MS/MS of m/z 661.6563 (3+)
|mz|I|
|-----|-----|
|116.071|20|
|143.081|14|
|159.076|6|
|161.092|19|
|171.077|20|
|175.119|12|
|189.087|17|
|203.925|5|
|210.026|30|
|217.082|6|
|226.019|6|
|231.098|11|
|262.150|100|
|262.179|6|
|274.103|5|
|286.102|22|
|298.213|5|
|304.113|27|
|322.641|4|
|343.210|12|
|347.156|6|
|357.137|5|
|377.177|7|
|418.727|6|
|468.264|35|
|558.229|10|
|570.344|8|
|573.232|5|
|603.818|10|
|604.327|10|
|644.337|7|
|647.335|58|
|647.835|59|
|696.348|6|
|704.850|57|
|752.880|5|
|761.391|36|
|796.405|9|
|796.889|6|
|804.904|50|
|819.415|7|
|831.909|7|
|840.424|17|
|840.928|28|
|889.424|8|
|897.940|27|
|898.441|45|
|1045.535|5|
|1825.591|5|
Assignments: 175.119 y1; 343.210 y3; 570.344 y5; 418.727 y7^2; 468.264 y8^2; 603.818 y11^2; 647.335 y12^2; 704.850 y13^2; 761.391 y14^2; 804.904 y15^2; 840.424 y16^2; 897.940 y17^2; 189.087 b2; 304.113 b3; 819.415 y7-NH3; 752.880 y14-NH3^2; 831.909 y16-NH3^2; 889.424 y17-NH3^2; 171.077 b2-H2O; 286.102 b3-H2O; 357.137 b4-H2O; 161.092 a2; 159.076 internal AS; 217.082 internal TD; 274.103 internal DAS; 647.835 y12^2 13C; 840.928 y16^2 13C; 898.441 y17^2 13C
Proposed sequence: STDASLDSGVDVHEARPAR
Match confidence: 0.99
Modified residues: none
Elemental formula: C80H131N27O32
Theoretical neutral mass: 1981.9453 Da
Intensity explained: 69%
Order not shown by the fragments: S1-T2, G9-D11, H13-E14, A15-R16, P17-A18

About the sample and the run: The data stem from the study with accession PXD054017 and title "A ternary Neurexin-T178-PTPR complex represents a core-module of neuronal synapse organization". The study's record names Mus musculus and Rattus norvegicus. Protease used: trypsin.